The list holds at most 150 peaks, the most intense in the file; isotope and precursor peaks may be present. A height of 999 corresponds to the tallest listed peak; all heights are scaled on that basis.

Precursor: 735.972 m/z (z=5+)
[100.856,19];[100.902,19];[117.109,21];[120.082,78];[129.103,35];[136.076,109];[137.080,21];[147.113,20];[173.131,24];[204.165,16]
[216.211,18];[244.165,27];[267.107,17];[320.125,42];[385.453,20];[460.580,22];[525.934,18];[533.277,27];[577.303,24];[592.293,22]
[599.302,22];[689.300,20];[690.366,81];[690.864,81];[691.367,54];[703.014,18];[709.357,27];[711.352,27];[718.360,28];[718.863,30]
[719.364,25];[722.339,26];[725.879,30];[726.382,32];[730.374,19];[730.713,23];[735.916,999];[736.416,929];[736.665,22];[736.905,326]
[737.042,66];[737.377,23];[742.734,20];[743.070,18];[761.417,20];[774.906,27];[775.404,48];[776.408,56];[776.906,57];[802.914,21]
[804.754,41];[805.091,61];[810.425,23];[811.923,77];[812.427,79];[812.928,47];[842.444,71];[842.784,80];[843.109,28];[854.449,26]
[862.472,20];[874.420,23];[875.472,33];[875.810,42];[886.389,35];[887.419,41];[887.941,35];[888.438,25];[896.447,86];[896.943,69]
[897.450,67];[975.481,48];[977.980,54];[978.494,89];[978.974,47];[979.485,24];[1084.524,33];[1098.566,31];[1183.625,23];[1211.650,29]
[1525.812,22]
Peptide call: EHGAETPFLRPAELAGDYVATAPVVDHALDWATR
Estimated confidence: fairly confident
Modifications: none | Chemical formula: C165H247N45O51 | Calculated mass: 3674.8118 Da | Explained intensity: 30% | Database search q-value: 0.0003 | Stretches of unproven order: E1-H2, G3-E13, G16-D17, P23-V24, D26-A28, L29-D30, W31-R34
Ions assigned: 136.076 is imm(Y), 896.447 is b17++, 690.366 is y12++, 690.864 is y12++ M+1, 812.427 is y15++ M+1, 120.082 is imm(F), 811.923 is y15++, 896.943 is b17++ M+1, 897.450 is b17++ M+2, 776.906 is y14++ M+1, 776.408 is y14++, 977.980 is b18++, 691.367 is y12++ M+2, 775.404 is b14++ M+1, 812.928 is y15++ M+2, 887.419 is b17-H2O++, 887.941 is b17-NH3++, 1084.524 is y9, 726.382 is y13++ M+1, 718.863 is b13++ M+1, 725.879 is y13++, 718.360 is b13++, 709.357 is b13-H2O++, 533.277 is y4, 774.906 is b14++, 888.438 is b17-NH3++ M+1, 719.364 is b13++ M+2, 810.425 is b15++, 592.293 is y10++, 460.580 is y12+++, 137.080 is imm(Y) M+1, 802.914 is y15-H2O++, 761.417 is y6, 267.107 is b2

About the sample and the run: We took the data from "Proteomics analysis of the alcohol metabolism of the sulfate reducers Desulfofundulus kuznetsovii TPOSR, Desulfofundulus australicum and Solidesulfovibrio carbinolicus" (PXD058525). Experimental condition: material: cells; genotype: wild type; treatment: electron donor: methanol; dose: 20 mM; medium: sulfate basal medium with cobalt and vitamin B12; time: mid-exponential phase. Digestion of the proteins employed trypsin. Tandem mass spectra were obtained on Orbitrap Exploris 480 by means of HCD fragmentation.